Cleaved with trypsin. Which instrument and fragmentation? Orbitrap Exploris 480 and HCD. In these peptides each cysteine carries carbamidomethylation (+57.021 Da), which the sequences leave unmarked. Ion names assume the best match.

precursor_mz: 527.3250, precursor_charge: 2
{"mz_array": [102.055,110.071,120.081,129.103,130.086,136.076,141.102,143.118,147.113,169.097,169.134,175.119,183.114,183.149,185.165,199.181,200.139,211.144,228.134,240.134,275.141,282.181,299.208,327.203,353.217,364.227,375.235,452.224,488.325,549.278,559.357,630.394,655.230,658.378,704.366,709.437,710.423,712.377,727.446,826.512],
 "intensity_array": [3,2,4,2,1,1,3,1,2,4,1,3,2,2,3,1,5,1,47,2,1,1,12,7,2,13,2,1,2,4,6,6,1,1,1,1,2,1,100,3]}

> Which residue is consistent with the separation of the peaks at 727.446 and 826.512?
The step is 99.066; valine (V) has residue mass 99.068 and matches it.

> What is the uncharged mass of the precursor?
Taking the proton mass 1.00728 off the m/z and then multiplying by 2 gives 1052.635 Da.

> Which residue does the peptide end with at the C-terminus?
R, that is, arginine.

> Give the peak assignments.
175.119 → y1
375.235 → y3
559.357 → y5
630.394 → y6
727.446 → y7
364.227 → y7 2+
826.512 → y8
228.134 → b3
327.203 → b4
709.437 → y7-H2O
710.423 → y7-NH3
200.139 → a3
299.208 → a4
141.102 → internal PA-CO
169.097 → internal PA
240.134 → internal PAA
353.217 → internal PAAI

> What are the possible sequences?
GGLVPAAIISR
P(correct): 99%

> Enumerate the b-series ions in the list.
b3 and b4.